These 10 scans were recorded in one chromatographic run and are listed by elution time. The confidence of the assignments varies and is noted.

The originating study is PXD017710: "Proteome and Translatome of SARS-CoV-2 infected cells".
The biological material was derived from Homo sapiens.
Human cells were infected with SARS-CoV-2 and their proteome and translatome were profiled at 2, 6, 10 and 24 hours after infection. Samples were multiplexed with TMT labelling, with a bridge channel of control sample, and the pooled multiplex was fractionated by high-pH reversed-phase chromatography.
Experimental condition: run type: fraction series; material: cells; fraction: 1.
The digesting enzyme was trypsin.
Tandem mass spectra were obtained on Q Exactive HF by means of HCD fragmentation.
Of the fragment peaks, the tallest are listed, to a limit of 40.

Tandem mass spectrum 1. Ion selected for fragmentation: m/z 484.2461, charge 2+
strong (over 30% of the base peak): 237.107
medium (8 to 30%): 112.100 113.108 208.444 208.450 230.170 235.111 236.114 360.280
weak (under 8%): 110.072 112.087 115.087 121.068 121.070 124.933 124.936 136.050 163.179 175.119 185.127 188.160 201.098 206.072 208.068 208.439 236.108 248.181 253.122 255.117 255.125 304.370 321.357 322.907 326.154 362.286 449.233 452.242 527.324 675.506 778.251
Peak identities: nothing assigned
Sequence: unknown
Precursor neutral mass: 966.478 Da

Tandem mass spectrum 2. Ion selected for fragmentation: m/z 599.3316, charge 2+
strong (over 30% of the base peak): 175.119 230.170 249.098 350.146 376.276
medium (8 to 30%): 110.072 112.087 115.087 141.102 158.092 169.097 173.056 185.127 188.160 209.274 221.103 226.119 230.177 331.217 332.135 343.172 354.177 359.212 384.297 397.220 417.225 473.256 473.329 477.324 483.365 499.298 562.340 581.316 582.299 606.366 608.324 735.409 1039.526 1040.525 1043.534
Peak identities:
mz,ion
230.170,whole tag
376.276,y1
473.256,b3
562.340,y3
Sequence: (tmt)-DAGYGEK(tmt), low
Precursor neutral mass: 1196.649 Da

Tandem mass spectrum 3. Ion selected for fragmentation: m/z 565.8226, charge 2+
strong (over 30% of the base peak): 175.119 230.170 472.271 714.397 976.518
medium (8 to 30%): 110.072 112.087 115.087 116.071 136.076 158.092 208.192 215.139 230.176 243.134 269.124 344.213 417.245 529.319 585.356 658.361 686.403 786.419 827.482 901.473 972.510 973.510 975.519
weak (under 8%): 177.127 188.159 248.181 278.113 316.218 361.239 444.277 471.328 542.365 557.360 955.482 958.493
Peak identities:
mz,ion
112.087,immonium R-NH3
158.092,y1-NH3
175.119,y1
215.139,LE-CO internal
230.170,whole tag
243.134,LE internal
316.218,a1
344.213,b1
417.245,y3
444.277,a2
472.271,b2
557.360,a3
585.356,b3
686.403,a4
714.397,b4
827.482,b5
Sequence: (tmt)-NQLEIER, moderate
Precursor neutral mass: 1129.631 Da

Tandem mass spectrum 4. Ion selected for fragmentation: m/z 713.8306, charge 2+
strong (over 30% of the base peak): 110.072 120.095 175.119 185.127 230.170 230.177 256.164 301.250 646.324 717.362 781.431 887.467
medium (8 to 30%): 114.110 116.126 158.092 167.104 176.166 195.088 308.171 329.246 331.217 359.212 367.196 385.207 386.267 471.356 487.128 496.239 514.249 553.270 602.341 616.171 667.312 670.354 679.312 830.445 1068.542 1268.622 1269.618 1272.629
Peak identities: nothing assigned
Sequence: unknown
Precursor neutral mass: 1425.647 Da

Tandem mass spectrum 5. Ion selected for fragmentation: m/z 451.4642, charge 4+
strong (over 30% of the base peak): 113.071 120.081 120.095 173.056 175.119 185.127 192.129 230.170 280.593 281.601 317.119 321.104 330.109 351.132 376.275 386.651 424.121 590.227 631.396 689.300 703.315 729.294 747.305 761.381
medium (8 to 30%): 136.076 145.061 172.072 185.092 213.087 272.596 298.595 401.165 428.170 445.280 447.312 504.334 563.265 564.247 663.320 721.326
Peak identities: nothing assigned
Sequence: no reliable match
Precursor neutral mass: 1801.828 Da

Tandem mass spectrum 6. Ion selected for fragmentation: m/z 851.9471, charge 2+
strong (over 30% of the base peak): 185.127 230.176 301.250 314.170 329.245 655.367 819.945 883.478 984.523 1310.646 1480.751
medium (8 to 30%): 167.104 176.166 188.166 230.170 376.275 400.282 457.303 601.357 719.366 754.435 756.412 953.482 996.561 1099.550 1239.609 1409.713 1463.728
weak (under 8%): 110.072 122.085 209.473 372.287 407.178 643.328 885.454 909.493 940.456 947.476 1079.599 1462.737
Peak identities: nothing assigned
Sequence: none found
Precursor neutral mass: 1701.880 Da

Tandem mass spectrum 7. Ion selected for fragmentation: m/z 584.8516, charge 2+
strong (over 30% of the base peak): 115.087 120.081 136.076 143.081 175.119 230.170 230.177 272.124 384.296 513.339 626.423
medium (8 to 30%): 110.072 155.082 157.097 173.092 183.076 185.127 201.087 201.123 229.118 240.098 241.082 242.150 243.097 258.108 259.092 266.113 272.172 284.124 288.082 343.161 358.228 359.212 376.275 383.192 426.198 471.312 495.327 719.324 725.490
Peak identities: nothing assigned
Sequence: no confident match
Precursor neutral mass: 1167.689 Da

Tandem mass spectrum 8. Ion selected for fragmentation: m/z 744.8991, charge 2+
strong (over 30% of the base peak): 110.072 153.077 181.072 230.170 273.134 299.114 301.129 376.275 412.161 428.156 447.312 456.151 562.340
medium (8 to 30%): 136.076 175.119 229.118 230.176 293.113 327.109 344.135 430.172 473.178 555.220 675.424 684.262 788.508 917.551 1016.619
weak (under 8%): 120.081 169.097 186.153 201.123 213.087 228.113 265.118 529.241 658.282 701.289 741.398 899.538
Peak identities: nothing assigned
Sequence: unidentified
Precursor neutral mass: 1487.784 Da

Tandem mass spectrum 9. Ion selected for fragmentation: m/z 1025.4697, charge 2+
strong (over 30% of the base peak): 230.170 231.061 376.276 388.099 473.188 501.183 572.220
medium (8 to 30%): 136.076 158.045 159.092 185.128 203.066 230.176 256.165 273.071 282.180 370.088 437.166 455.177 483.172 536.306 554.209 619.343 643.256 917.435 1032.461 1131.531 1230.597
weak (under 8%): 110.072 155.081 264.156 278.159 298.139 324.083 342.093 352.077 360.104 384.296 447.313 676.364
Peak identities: nothing assigned
Sequence: unassigned
Precursor neutral mass: 2048.925 Da

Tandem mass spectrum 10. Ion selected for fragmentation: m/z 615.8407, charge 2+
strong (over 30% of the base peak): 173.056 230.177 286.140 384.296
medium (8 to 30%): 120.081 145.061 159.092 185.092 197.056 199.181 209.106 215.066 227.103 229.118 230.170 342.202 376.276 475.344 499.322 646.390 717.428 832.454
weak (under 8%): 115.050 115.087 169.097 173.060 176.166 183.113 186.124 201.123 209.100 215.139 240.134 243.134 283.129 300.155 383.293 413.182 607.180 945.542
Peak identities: nothing assigned
Sequence: unassigned
Precursor neutral mass: 1229.667 Da